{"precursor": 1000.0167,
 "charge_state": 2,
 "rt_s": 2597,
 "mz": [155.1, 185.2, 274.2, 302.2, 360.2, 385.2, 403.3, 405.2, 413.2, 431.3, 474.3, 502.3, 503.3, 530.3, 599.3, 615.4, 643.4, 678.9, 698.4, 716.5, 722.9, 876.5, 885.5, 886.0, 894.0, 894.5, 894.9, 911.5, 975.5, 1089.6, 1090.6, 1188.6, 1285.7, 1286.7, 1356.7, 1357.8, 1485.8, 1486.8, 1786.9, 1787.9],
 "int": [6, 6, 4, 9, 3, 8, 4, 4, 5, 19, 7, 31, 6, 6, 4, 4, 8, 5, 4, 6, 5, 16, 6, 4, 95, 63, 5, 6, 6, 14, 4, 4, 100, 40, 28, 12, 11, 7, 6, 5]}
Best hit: LVPGFEAPVNVC[Carbamidomethyl]WGLANR
Confidence: firm, 99%
Modifications: carbamidomethylation on C12
Chemical formula: C91H139N25O24S
Monoisotopic mass: 1998.0146 Da
Error: +2.1 ppm
Protein match: Glutamine synthetase (Nmar_1771, A9A3W7)
Organism: Nitrosopumilus maritimus
Order taken from the database: L1-V2, P3-F5, G14-L15, A16-R18
Peak identities:
1285.7	y11+
894.0	y16++
1286.7	y11+ 13C
1356.7	y12+
876.5	y7+
1089.6	y9+
1357.8	y12+ 13C
1485.8	y13+
643.4	b6+
1486.8	y13+ 13C
185.2	a2+
530.3	y5+
975.5	y8+
716.5	y6+
1786.9	y16+
1787.9	y16+ 13C
678.9	y12++
1090.6	y9+ 13C
698.4	y6-H2O+
1188.6	y10+
615.4	a6+
360.2	y3+

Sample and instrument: The sample originates from Nitrosopumilus maritimus SCM1. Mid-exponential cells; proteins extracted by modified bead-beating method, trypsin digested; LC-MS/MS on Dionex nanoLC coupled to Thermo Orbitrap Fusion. Sample details: strain: SCM1; material: whole cells; medium: trace metal clean medium with 1 mM ammonia. The digest was prepared with trypsin. Spectrometer: Orbitrap Fusion. Fragments were measured at unit resolution, so match them within 0.5 m/z.